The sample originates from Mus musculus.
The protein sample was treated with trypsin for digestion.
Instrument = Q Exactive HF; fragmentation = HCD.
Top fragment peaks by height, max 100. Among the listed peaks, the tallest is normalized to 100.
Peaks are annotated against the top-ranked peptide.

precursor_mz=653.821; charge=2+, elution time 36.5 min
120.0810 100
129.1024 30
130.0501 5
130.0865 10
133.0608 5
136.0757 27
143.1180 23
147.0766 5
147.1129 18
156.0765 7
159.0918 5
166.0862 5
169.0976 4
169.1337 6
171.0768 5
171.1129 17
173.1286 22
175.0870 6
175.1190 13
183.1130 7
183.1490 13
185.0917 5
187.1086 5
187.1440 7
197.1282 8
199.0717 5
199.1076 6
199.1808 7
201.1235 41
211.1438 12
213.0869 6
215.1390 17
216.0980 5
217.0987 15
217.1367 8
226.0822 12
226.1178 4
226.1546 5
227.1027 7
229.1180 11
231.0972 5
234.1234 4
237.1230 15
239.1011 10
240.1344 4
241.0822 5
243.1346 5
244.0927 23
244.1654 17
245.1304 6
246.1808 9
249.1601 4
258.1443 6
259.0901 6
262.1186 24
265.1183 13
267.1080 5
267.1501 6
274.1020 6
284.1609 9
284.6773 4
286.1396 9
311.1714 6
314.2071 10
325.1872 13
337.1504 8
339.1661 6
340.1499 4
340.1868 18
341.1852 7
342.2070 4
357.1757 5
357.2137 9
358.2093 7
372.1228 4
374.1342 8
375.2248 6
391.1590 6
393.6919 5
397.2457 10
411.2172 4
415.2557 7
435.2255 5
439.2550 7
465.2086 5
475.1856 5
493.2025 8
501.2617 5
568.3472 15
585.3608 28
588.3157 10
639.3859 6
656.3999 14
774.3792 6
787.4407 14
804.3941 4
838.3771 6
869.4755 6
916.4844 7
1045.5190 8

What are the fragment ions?
* 147.1129 = y1
* 246.1808 = y2
* 375.2248 = y3
* 585.3608 = y5
* 656.3999 = y6
* 787.4407 = y7
* 916.4844 = y8
* 1045.5190 = y9
* 262.1186 = b2
* 391.1590 = b3
* 129.1024 = y1-H2O
* 130.0865 = y1-NH3
* 357.2137 = y3-H2O
* 374.1342 = b3-NH3
* 234.1234 = a2
* 340.1868 = PIE internal
* 439.2550 = PIEV internal
* 120.0810 = imm F

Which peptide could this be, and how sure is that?
FNEEMAPIEVK - 0.99

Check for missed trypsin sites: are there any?
There are none.